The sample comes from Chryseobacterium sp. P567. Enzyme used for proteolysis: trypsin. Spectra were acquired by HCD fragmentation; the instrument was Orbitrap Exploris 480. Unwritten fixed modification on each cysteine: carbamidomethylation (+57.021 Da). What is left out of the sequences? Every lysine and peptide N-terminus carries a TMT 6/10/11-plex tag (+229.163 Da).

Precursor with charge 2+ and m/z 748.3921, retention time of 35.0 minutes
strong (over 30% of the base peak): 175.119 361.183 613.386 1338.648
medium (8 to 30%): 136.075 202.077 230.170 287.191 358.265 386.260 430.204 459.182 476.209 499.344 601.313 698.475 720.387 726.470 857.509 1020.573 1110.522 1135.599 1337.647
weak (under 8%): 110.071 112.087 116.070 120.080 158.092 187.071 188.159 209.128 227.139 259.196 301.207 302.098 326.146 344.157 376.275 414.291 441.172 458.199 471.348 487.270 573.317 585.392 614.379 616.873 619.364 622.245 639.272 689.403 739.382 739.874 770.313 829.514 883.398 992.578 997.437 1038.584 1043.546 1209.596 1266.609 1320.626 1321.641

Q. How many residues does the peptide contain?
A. It has 11 residues.

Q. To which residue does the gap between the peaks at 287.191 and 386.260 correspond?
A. Difference 99.069, in line with valine (V) (residue mass 99.068).

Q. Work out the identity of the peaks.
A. 175.12 -> y1 +R | 361.18 -> y3 +GE | 476.21 -> y4 +N(deam) | 639.27 -> y5 +Y | 770.31 -> y6 +M | 883.40 -> y7 +L | 997.44 -> y8 +N | 1110.52 -> y9 +L | 1209.60 -> y10 +V | 287.19 -> b1 +G | 386.26 -> b2 +V | 499.34 -> b3 +L | 613.39 -> b4 +N | 726.47 -> b5 +L | 857.51 -> b6 +M | 1020.57 -> b7 +Y | 1135.60 -> b8 +N(deam) | 158.09 -> y1-NH3 | 344.16 -> y3-NH3 | 458.20 -> y4-H2O | 459.18 -> y4-NH3 | 622.25 -> y5-NH3 | 259.20 -> a1 | 358.27 -> a2 | 471.35 -> a3 | 585.39 -> a4 | 698.48 -> a5 | 829.51 -> a6 | 992.58 -> a7 | 739.38 -> parent-H2O^2 | 739.87 -> parent-NH3^2 | 187.07 -> int. GE | 302.10 -> int. N(deam)GE | 112.09 -> imm R-NH3 | 136.08 -> imm Y | 230.17 -> intact tag

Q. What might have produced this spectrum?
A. GVLNLMYN(deam)GER (confident, 99%)

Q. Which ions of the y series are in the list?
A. y1, y3, y4, y5, y6, y7, y8, y9 and y10.

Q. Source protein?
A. PIG-L family deacetylase (EG352_07990, A0AAD1DV21, Chryseobacterium indologenes), residues 527 to 537.

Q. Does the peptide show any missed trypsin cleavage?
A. Count: 0.

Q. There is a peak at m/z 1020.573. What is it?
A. Identity of m/z 1020.573: b7 - the first 7 residues (GVLNLMY), charge 1+.